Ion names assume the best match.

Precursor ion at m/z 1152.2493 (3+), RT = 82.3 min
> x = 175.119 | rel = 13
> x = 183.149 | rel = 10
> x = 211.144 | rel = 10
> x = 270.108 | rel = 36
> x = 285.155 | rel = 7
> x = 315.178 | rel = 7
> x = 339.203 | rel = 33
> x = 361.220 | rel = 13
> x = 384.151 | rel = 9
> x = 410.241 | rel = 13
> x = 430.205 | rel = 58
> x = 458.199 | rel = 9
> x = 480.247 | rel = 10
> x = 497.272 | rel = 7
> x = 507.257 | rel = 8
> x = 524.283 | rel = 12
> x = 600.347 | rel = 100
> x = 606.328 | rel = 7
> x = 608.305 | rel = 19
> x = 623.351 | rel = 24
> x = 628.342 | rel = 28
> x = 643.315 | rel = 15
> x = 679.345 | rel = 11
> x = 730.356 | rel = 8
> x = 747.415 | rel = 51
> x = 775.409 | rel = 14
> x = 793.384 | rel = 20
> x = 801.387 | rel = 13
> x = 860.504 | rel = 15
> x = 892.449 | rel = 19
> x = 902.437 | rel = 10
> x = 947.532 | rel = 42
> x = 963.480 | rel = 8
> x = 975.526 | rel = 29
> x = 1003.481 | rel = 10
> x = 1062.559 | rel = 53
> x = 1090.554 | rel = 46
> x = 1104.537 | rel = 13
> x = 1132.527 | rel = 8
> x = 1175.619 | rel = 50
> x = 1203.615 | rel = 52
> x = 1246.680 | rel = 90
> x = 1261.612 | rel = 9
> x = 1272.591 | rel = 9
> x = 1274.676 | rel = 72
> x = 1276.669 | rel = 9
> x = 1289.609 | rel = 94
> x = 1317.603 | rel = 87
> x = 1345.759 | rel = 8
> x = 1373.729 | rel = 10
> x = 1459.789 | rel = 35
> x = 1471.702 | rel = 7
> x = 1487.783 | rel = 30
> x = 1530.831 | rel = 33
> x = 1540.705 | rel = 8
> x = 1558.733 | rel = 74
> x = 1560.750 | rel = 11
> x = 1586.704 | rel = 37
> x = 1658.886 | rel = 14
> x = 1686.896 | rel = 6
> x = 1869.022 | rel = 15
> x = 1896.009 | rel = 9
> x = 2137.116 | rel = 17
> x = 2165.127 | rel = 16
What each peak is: 175.119 -> y1+ +R, 361.220 -> y3+ +SV, 600.347 -> y6+ +PAA, 747.415 -> y7+ +F, 860.504 -> y8+ +L, 947.532 -> y9+ +S, 1062.559 -> y10+ +D, 1246.680 -> y12+ +AI, 1345.759 -> y13+ +V, 1459.789 -> y14+ +N, 1530.831 -> y15+ +A, 1658.886 -> y16+ +Q, 1869.022 -> y18+ +PL, 315.178 -> b3+ +RSA, 430.205 -> b4+ +D, 643.315 -> b7+ +GGV, 730.356 -> b8+ +S, 801.387 -> b9+ +A, 902.437 -> b10+ +T, 1003.481 -> b11+ +T, 1132.527 -> b12+ +T(+27.99), 1317.603 -> b14+ +AN, 1586.704 -> b17+ +PGD, 1289.609 -> b27-NH3++, 183.149 -> int. PL-CO, 211.144 -> int. PL, 270.108 -> int. PGD, 285.155 -> int. ANV, 339.203 -> int. PLQ, 384.151 -> int. NPGD, 410.241 -> int. PLQA, 480.247 -> int. PGDPL, 524.283 -> int. PLQAN, 608.305 -> int. PGDPLQ, 623.351 -> int. PLQANV
Shortlist:
  RSADGGVSATTT(+27.99)ANPGDPLQANVAIDSLFPAASVR (about even, 60%)
  RSADGGVSATT(+27.99)TANPGDPLQANVAIDSLFPAASVR (less likely, 10%)
These differ only in where the modification sits.

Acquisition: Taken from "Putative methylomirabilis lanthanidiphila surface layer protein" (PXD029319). Species: Candidatus Methylomirabilis lanthanidiphila. The digesting enzyme was trypsin. Measurements were performed with Q Exactive as the instrument.